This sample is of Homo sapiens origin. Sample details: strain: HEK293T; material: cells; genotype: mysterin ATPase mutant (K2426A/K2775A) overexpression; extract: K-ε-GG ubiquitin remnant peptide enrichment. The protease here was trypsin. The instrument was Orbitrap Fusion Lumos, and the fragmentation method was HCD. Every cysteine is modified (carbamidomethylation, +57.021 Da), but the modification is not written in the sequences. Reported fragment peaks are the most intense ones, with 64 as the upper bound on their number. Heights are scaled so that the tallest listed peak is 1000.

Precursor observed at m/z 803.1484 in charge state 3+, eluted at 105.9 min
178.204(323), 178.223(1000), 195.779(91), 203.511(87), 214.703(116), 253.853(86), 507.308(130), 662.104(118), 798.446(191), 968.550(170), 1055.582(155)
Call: IK[GG]TTVLTAALLLSGIPAEVINR (weak, 60%) / other (weak, 40%)
Neutral mass: 2406.423 Da
Fragment assignments: 507.308 b9++ | 798.446 y7+ | 968.550 y9+ | 1055.582 y10+